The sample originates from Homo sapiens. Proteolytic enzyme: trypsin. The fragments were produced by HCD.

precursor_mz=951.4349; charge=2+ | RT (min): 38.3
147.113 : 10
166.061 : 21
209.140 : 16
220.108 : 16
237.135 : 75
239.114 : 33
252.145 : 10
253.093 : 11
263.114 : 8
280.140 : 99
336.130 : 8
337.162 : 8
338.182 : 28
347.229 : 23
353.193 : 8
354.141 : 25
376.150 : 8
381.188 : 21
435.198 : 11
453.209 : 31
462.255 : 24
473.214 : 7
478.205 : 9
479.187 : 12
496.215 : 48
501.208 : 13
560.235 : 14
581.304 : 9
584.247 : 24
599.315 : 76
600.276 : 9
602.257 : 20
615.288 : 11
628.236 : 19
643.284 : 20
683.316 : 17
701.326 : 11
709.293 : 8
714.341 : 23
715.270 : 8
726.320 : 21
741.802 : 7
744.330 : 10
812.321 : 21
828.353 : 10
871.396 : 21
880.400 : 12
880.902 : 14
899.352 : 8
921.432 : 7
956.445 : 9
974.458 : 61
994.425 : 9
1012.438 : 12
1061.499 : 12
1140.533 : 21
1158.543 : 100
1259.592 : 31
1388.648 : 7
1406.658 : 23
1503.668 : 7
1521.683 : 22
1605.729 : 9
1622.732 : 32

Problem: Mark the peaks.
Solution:
m/z 147.113: y1
m/z 347.229: y3
m/z 462.255: y4
m/z 599.315: y5
m/z 714.341: y6
m/z 974.458: y8
m/z 1061.499: y9
m/z 1158.543: y10
m/z 1259.592: y11
m/z 1406.658: y12
m/z 1521.683: y13
m/z 1622.732: y14
m/z 880.400: y15^2
m/z 280.140: b2
m/z 381.188: b3
m/z 496.215: b4
m/z 643.284: b5
m/z 744.330: b6
m/z 581.304: y5-H2O
m/z 956.445: y8-H2O
m/z 1140.533: y10-H2O
m/z 1388.648: y12-H2O
m/z 1503.668: y13-H2O
m/z 871.396: y15-H2O^2
m/z 478.205: b4-H2O
m/z 726.320: b6-H2O
m/z 252.145: a2
m/z 353.193: a3
m/z 615.288: a5
m/z 239.114: HT internal
m/z 253.093: DH internal
m/z 336.130: HTD-H2O internal
m/z 354.141: HTD internal
m/z 376.150: PYD internal
m/z 453.209: HDSL internal
m/z 501.208: HTDF internal
m/z 560.235: PSPYD internal
m/z 628.236: PYDHD internal
m/z 715.270: PYDHDS internal
m/z 880.902: y15^2+i

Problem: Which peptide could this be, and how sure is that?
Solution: [Carbamyl]-VHTDFTPSPYDHDSLK [99%]